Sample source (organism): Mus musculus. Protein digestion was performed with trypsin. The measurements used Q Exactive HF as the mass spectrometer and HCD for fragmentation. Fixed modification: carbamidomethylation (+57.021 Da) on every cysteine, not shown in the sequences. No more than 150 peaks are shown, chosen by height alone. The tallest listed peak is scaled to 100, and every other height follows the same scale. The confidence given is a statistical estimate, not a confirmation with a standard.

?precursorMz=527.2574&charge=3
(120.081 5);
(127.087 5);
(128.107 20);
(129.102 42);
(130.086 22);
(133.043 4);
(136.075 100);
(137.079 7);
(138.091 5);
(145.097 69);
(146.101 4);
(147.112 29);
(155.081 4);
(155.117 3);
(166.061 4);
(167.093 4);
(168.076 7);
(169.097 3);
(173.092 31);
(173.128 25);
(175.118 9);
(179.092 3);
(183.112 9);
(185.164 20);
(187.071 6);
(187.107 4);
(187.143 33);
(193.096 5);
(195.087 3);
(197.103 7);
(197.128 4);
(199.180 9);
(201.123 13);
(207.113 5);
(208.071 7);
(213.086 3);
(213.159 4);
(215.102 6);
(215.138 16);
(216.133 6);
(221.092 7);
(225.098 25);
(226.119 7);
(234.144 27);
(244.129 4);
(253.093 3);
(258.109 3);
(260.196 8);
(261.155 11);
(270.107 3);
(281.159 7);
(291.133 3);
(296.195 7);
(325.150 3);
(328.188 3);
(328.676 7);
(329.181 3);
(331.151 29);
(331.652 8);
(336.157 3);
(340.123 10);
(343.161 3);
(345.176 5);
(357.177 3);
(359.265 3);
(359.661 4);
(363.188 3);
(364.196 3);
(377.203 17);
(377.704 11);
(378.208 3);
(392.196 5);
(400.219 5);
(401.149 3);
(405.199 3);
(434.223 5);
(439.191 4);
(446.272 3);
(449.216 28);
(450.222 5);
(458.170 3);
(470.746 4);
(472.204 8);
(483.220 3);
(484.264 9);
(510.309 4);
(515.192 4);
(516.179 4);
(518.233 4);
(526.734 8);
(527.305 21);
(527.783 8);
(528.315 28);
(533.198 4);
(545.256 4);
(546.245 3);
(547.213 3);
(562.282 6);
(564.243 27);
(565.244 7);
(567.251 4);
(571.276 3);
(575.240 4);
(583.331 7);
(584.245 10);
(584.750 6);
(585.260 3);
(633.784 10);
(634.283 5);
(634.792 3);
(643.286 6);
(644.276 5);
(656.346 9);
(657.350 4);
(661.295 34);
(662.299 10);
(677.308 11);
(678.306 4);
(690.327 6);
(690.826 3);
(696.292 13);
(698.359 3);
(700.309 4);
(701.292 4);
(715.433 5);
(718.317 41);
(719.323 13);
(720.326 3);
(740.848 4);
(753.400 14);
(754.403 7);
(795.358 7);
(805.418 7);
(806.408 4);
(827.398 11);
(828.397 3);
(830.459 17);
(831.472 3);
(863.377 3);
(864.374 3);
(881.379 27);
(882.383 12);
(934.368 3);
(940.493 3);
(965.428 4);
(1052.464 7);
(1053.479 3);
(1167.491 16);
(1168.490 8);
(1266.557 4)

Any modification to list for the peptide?
No, there is none to report.

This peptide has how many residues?
The peptide has 14 residues.

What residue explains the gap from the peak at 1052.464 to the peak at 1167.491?
A difference of 115.027 is observed; it matches aspartate (D), residue mass 115.027.

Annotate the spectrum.
147.112 -> y1 +K; 234.144 -> y2 +S; 363.188 -> y3 +E; 434.223 -> y4 +A; 562.282 -> y5 +Q; 677.308 -> y6 +D; 965.428 -> y8 +CK; 483.220 -> y8(2+); 1052.464 -> y9 +S; 1167.491 -> y10 +D; 584.245 -> y10(2+); 1266.557 -> y11 +V; 633.784 -> y11(2+); 690.327 -> y12(2+) +L; 740.848 -> y13(2+) +T; 201.123 -> b2 +VT; 129.102 -> y1-18; 130.086 -> y1-17; 216.133 -> y2-18; 345.176 -> y3-18; 173.092 -> y3-18(2+); 545.256 -> y5-17; 575.240 -> y10-18(2+); 183.112 -> b2-18; 296.195 -> b3-18; 173.128 -> a2; 328.188 -> int(LVD); 133.043 -> Imm-C(cam); 584.750 -> y10(2+)+i; 634.283 -> y11(2+)+i; 678.306 -> y6+i; 690.826 -> y12(2+)+i; 1168.490 -> y10+i

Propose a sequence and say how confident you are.
VTLVDSCKDQAESK - near certain
Likely co-fragmented peptide: SHDVQEVLK (2+), giving 225.098 -> b2; 260.196 -> y2; 340.123 -> b3; 359.265 -> y3; 439.191 -> b4; 567.251 -> b5; 696.292 -> b6; 715.433 -> y6; 795.358 -> b7; 830.459 -> y7